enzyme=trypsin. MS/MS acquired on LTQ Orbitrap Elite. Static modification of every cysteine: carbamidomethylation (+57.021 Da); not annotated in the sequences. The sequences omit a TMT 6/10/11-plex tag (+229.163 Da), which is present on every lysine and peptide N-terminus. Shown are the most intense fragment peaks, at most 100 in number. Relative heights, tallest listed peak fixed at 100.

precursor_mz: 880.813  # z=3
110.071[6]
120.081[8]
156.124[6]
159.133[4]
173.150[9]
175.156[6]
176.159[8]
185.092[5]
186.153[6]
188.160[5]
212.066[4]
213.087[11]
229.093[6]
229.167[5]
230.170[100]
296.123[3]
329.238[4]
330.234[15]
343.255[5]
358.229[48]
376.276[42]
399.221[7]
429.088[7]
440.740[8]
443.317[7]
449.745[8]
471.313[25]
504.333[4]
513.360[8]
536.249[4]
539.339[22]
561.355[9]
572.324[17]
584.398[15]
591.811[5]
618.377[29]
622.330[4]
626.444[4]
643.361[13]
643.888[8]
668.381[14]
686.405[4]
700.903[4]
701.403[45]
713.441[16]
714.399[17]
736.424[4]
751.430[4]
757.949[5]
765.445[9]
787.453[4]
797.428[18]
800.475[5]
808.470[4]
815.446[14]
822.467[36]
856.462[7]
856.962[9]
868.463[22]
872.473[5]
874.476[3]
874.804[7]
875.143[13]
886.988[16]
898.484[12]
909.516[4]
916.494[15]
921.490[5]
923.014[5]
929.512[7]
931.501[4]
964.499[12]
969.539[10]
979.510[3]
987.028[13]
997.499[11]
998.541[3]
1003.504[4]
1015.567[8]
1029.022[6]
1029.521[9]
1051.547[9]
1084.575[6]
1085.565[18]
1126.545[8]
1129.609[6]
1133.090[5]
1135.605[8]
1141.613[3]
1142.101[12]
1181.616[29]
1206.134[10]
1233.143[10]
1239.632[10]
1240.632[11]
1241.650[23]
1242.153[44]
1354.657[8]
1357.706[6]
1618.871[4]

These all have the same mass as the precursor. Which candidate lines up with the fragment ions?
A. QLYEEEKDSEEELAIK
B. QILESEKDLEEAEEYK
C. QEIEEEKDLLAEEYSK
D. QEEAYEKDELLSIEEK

B, which is QILESEKDLEEAEEYK. Matched fragment ions of the b and y series: 6 for A, 28 for B, 4 for C and 4 for D.

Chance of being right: 99%
Peak labels: 230.170 -> tag ion, 330.234 -> a1, 358.229 -> b1, 376.276 -> y1, 443.317 -> a2, 471.313 -> b2, 539.339 -> y2, 584.398 -> b3, 643.888 -> b7++, 668.381 -> y3, 701.403 -> b8++, 713.441 -> b4, 757.949 -> b9++, 797.428 -> y4, 800.475 -> b5, 822.467 -> b10++, 856.462 -> y10++, 856.962 -> y10++ M+1, 868.463 -> y5, 874.804 -> precursor-H2O+++, 875.143 -> precursor-NH3+++, 886.988 -> b11++, 929.512 -> b6, 964.499 -> y12++, 987.028 -> b13++, 997.499 -> y6, 1029.022 -> y13++, 1029.521 -> y13++ M+1, 1051.547 -> b14++, 1085.565 -> y14++, 1126.545 -> y7, 1133.090 -> b15++, 1142.101 -> y15++, 1239.632 -> y8, 1240.632 -> y8 M+1, 1354.657 -> y9